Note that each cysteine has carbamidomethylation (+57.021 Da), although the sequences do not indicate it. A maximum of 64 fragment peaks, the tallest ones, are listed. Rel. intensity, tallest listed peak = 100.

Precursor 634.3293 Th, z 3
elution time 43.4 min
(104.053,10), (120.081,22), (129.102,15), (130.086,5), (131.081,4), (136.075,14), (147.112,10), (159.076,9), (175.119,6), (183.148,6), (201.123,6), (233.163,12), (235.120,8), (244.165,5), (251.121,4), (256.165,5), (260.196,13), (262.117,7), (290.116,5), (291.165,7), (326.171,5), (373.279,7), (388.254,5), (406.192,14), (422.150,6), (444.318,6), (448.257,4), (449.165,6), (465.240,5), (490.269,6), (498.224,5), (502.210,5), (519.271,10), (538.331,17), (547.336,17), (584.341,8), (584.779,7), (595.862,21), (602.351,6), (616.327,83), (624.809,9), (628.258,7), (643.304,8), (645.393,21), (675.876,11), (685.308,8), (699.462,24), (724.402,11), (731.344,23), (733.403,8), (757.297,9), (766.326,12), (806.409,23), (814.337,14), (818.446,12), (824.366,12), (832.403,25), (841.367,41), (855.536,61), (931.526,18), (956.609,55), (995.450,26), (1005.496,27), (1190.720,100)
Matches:
1) TGMFNCPHTGVALAALLK - 99%
Modifications: only the fixed ones | Precursor mass error: -2.0 ppm | Matched intensity: 36% | Cleavages seen: 10 of 17 | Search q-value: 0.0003 | Measured neutral mass: 1899.966 Da | Residues whose order the peaks leave open: T1-G2, F4-N5, T9-A14
Marked peaks: y(1)+ 147.112 | y(2)+ 260.196 | y(3)+ 373.279 | y(4)+ 444.318 | y(10)+ 956.609 | y(11)++ 547.336 | y(12)+ 1190.720 | y(12)++ 595.862 | y(13)++ 675.876 | b(2)+ 159.076 | b(3)+ 290.116 | y(1)-H2O+ 129.102 | y(1)-NH3+ 130.086 | y(11)-H2O++ 538.331 | b(13)-NH3++ 685.308 | a(2)+ 131.081 | a(3)+ 262.117 | ALA internal 256.165 | FNC internal 422.150 | imm. M 104.053 | imm. F 120.081

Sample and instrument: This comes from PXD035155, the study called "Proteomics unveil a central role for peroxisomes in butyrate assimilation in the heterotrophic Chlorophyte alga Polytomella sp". Origin (species): Polytomella sp. SAG 198.80. The sample: strain: SAG 198.80; material: cells; medium: HBP medium with butyrate (1 gC/L); time: exponential growth phase. Protease used: trypsin. These spectra were measured on Q Exactive HF.